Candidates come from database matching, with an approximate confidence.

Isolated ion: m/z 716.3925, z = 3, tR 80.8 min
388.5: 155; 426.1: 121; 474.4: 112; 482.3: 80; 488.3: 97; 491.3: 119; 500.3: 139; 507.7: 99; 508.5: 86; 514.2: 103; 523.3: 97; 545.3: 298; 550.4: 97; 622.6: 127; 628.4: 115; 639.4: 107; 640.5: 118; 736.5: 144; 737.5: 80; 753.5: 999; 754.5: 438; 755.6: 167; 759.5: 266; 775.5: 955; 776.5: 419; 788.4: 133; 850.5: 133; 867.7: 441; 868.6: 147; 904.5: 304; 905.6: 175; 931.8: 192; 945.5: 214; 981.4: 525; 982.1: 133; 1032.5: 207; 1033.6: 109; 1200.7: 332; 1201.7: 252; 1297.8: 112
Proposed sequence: SVVKPQNPPPAQEPNYLLR
Est. probability: 0.99
Modified residues: none; Monoisotopic mass: 2146.1535 Da; Error: +1.0 ppm; Backbone bonds with an ion: 11 of 18; Source protein: SpoVR family protein (B9G79_17170, A0A1Z3NCL0); Residues: 172-190; Species: Bdellovibrio bacteriovorus; Neutral mass: 2146.156 Da; Order taken from the database: S1-V2, P5-Q6, P14-R19
Peak assignments:
388.5: 155 = y6++; 426.1: 121 = unassigned; 474.4: 112 = b9++; 482.3: 80 = unassigned; 488.3: 97 = unassigned; 491.3: 119 = unassigned; 500.3: 139 = unassigned; 507.7: 99 = unassigned; 508.5: 86 = unassigned; 514.2: 103 = unassigned; 523.3: 97 = b10++; 545.3: 298 = unassigned; 550.4: 97 = unassigned; 622.6: 127 = b12++; 628.4: 115 = unassigned; 639.4: 107 = b6; 640.5: 118 = y11-H2O++; 736.5: 144 = b7-NH3; 737.5: 80 = b7-NH3 isotope; 753.5: 999 = b7; 754.5: 438 = b7 isotope; 755.6: 167 = unassigned; 759.5: 266 = unassigned; 775.5: 955 = y6; 776.5: 419 = y6 isotope; 788.4: 133 = unassigned; 850.5: 133 = b8; 867.7: 441 = y15++; 868.6: 147 = unassigned; 904.5: 304 = y7; 905.6: 175 = y7 isotope; 931.8: 192 = y16++; 945.5: 214 = unassigned; 981.4: 525 = y17++; 982.1: 133 = unassigned; 1032.5: 207 = y8; 1033.6: 109 = y8 isotope; 1200.7: 332 = y10; 1201.7: 252 = y10 isotope; 1297.8: 112 = y11

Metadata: Experimental condition: organism: Bdellovibrio bacteriovorus; material: cells; extract: sucrose gradient top fraction (soluble cytosolic proteins); method: LTQ Orbitrap Velos, CID, 120 min stepped gradient. Protein digestion was performed with trypsin. Fragmentation by CID. Expect fragment mass errors of up to 0.5 m/z.